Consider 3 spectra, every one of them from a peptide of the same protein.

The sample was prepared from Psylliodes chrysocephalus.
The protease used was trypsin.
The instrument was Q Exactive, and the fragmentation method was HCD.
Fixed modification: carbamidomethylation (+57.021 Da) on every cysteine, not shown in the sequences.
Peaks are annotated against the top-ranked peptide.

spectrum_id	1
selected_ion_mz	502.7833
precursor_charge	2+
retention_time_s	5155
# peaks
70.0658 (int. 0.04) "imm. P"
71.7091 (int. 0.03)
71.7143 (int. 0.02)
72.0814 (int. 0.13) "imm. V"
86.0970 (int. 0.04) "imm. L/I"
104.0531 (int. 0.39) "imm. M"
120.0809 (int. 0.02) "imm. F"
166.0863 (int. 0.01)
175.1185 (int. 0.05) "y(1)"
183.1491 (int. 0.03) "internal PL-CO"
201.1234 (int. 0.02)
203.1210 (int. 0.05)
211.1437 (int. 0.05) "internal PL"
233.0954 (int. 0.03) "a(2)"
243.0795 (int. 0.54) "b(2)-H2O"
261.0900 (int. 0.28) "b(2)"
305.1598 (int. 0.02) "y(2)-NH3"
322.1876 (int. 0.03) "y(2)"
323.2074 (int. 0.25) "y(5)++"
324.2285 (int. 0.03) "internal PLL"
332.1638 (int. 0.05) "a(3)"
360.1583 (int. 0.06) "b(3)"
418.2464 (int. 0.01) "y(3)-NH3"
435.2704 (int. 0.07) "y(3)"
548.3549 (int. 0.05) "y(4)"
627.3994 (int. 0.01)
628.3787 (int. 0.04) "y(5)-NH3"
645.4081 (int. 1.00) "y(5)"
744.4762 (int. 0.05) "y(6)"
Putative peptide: [Acetyl]-SMVPLLFR (confident)

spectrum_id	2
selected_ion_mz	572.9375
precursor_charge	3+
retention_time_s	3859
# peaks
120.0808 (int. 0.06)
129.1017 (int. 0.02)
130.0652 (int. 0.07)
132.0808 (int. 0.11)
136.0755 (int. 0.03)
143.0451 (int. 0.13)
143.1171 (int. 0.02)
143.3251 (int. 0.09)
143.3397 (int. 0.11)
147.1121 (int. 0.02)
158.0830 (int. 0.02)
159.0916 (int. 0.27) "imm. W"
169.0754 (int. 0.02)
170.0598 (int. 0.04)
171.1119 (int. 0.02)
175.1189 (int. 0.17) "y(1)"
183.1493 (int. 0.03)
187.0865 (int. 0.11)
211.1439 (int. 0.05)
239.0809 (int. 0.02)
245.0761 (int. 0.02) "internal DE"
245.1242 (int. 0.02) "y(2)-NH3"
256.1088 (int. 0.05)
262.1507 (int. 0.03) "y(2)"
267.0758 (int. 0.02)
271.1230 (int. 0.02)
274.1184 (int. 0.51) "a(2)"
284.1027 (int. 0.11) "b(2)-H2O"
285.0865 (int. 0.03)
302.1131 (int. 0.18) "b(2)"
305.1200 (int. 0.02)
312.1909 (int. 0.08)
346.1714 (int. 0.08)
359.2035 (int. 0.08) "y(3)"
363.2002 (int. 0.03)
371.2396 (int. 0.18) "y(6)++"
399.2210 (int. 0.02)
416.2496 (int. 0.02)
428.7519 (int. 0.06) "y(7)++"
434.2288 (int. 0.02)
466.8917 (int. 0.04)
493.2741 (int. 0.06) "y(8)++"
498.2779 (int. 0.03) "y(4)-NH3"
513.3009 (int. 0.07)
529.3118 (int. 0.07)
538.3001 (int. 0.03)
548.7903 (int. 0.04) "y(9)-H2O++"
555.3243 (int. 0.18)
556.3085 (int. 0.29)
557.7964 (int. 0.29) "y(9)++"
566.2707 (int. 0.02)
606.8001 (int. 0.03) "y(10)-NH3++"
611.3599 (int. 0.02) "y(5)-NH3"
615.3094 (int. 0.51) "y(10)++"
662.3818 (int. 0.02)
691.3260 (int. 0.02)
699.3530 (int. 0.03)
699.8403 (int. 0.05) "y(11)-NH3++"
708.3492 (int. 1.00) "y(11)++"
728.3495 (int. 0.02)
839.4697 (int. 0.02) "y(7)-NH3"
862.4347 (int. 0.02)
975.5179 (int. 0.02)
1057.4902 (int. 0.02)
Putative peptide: DWWDEEDLLRPSR (confident)

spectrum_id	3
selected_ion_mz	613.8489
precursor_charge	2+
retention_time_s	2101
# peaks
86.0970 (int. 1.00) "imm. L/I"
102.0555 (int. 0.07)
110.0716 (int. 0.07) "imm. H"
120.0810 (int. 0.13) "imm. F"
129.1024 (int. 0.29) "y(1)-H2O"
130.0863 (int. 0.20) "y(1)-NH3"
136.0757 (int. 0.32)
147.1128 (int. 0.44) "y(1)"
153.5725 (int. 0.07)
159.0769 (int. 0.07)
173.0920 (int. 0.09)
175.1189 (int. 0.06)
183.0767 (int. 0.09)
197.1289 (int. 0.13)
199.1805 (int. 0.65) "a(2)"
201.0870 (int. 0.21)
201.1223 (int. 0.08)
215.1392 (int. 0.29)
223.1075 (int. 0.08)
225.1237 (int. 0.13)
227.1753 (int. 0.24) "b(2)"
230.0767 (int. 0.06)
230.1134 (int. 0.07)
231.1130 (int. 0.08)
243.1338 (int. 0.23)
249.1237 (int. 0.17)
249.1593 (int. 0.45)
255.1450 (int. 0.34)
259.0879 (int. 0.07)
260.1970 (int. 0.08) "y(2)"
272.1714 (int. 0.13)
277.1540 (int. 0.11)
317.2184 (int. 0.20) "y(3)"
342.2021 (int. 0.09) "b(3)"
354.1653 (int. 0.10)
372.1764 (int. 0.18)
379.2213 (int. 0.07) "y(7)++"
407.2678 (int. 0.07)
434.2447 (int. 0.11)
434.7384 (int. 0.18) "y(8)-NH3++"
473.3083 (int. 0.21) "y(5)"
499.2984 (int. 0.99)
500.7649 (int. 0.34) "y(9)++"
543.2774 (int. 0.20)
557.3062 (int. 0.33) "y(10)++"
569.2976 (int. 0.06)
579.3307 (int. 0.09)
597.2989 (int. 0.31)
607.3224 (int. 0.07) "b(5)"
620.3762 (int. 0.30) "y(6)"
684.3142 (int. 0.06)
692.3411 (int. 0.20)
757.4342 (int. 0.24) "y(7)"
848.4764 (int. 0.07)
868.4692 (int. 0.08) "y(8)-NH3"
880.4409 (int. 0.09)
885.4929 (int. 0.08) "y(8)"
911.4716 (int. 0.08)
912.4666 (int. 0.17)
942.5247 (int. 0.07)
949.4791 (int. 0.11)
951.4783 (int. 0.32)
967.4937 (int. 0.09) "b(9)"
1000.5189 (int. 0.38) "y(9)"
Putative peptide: LLDQHFGVGLK (confident)

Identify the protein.
SHSP domain-containing protein (PSYICH_LOCUS8704, A0A9P0GCU5).

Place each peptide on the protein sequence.
SMVPLLFR (2-9), DWWDEEDLLRPSR (10-22), LLDQHFGVGLK (23-33).

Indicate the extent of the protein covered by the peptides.
covered=32; length=191 residues; coverage=17%